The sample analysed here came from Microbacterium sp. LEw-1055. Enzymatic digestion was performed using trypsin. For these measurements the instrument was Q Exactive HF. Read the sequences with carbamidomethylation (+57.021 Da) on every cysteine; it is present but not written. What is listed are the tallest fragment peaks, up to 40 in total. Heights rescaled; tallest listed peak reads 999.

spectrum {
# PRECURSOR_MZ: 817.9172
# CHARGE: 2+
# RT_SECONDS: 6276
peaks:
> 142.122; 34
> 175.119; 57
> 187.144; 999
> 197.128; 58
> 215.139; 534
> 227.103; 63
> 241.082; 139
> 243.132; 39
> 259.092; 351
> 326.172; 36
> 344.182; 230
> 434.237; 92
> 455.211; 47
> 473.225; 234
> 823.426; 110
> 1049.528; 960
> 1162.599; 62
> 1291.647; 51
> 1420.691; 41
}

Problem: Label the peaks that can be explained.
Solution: {"y1 +R": 175.12, "y4 +SAT": 434.24, "y7 +LFE": 823.43, "y9 +PE": 1049.53, "y10 +I": 1162.60, "y11 +E": 1291.65, "y12 +E": 1420.69, "b2 +TI": 215.14, "b3 +E": 344.18, "b4 +E": 473.23, "b2-H2O": 197.13, "b3-H2O": 326.17, "b4-H2O": 455.21, "a2": 187.14, "internal PE": 227.10, "internal EE-H2O": 241.08, "internal IE": 243.13, "internal EE": 259.09}

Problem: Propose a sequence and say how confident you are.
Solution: TIEEIPELFESATR (confident)

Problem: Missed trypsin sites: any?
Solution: Missed sites: 0.

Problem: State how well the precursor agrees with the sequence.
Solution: We calculate m/z 817.9172, so the error is 0.0 ppm.